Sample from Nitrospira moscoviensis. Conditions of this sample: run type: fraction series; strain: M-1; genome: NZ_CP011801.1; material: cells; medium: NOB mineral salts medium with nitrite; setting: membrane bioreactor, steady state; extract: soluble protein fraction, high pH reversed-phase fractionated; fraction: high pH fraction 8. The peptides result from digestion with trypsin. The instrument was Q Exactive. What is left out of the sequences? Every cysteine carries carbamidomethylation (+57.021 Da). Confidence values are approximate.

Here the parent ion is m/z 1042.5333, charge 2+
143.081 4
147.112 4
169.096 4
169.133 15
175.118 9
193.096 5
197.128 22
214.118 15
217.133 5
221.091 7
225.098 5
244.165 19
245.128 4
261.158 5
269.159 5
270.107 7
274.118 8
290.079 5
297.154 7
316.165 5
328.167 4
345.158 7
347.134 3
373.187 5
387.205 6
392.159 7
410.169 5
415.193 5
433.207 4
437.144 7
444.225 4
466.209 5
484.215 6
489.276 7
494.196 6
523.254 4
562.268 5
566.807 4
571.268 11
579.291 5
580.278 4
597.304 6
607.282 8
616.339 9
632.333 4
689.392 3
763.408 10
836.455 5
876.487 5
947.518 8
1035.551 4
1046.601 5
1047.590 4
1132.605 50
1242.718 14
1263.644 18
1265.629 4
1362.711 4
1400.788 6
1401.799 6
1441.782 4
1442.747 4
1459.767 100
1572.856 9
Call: GYGSFLPVMPAQFTVGGLSR, very high, 99%
PTMs: none; Calculated monoisotopic mass: 2083.0561 Da; Backbone bonds with an ion: 11 of 19; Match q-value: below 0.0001; Protein's organism: Nitrospira moscoviensis; Residues the ladder does not order: G1-Y2, G3-F5, A11-Q12, T14-V15, G16-S19
Peaks accounted for: 169.10 (int(PA)), 169.13 (int(PV-CO)), 175.12 (y1), 193.10 (a2), 197.13 (int(PV)), 214.12 (int(VGG)), 221.09 (b2), 261.16 (int(FL)), 297.15 (int(PAQ)), 328.17 (int(PVM)), 347.13 (b4-H2O), 444.23 (int(PAQF)), 489.28 (y5), 494.20 (b5-H2O), 566.81 (y11 2+), 607.28 (b6-H2O), 632.33 (y12 2+), 689.39 (y7), 836.46 (y8), 1035.55 (y10), 1132.61 (y11), 1263.64 (y12), 1362.71 (y13), 1442.75 (y14-NH3), 1459.77 (y14), 1572.86 (y15)